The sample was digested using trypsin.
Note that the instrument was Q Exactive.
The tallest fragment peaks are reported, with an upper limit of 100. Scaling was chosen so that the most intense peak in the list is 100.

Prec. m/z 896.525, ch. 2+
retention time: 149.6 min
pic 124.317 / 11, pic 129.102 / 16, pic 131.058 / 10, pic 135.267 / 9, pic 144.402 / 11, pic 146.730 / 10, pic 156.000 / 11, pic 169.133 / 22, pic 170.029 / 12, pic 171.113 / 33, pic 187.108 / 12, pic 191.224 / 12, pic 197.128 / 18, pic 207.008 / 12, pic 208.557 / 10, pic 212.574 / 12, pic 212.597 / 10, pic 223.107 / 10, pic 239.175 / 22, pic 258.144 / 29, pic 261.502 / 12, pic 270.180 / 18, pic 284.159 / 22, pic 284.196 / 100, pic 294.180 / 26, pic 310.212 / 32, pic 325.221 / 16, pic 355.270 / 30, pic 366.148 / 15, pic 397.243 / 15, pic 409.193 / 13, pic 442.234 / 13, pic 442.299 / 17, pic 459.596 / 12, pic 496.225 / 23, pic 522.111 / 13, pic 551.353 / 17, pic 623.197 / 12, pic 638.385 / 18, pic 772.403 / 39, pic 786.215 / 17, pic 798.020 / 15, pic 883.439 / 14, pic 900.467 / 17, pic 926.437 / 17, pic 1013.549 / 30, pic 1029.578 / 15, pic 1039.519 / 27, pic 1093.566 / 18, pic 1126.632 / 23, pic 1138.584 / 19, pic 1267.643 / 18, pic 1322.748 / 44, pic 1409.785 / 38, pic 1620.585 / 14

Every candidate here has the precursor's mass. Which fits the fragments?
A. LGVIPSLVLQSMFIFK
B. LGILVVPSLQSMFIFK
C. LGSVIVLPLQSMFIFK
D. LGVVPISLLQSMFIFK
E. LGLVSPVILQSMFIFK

Answer: E

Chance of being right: 99%
Fragment assignments: y1-H2O at 129.10 | b2 at 171.11 | internal GLV at 270.18 | internal VSP at 284.16 | b3 at 284.20 | y2 at 294.18 | internal PVI at 310.21 | internal SMF at 366.15 | internal LVSP at 397.24 | internal PVILQ at 551.35 | internal PVILQS at 638.39 | y6 at 772.40 | y7-NH3 at 883.44 | y7 at 900.47 | y8 at 1013.55 | y9 at 1126.63 | y11 at 1322.75 | y12 at 1409.79
Likely also present: FEALAAHDALVELSGALNTVAVSMMK, charge 3, m/z 896.80; its peaks: y3 at 409.19 | y4 at 496.23 | b9 at 926.44 | b10 at 1039.52 | y10 at 1093.57 | b11 at 1138.58